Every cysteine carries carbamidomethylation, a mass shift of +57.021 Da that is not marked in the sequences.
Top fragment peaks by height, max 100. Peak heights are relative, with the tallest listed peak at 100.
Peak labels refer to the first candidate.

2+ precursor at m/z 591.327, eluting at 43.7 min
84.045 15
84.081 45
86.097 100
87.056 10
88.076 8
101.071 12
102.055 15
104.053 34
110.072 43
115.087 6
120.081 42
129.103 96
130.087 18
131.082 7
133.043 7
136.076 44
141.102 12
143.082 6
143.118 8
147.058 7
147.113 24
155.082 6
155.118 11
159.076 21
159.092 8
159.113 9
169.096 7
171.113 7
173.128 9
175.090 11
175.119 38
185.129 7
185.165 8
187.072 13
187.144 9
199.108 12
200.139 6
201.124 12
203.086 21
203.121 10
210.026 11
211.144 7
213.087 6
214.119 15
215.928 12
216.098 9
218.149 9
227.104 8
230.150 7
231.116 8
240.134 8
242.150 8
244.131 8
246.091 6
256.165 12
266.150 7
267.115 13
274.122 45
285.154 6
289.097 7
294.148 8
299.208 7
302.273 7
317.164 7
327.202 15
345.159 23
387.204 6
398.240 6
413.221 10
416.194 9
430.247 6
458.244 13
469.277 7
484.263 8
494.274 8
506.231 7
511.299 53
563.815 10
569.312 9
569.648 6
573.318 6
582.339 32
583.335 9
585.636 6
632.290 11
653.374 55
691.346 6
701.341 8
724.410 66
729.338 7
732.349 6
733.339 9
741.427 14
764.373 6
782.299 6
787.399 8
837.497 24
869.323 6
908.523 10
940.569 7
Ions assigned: 86.097 immonium L/I; 104.053 immonium M; 175.090 a2; 175.119 y1; 203.086 b2; 214.119 internal-AAA; 240.134 internal-AAP; 256.165 internal-AAL; 266.150 internal-APP; 274.122 b3; 317.164 a4; 327.202 internal-AAAL; 345.159 b4; 430.247 a5; 458.244 b5; 494.274 y5-NH3; 511.299 y5; 582.339 y6; 653.374 y7; 724.410 y8; 837.497 y9
Call: MAAALAAAPPAAR (prob. 0.99)
Monoisotopic mass: 1180.6387 Da | Explained intensity: 39% | Bonds covered: 8 of 12 | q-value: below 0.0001 | Taxon: Ectocarpus siliculosus

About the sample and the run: Derived from Ectocarpus siliculosus. Conditions of this sample: strain: Ec32; material: histones from isolated nuclei; extract: acid-extracted histones, SDS-PAGE gel band, protease digest. Cleaved with trypsin. Instrument = Q Exactive HF-X; fragmentation = HCD.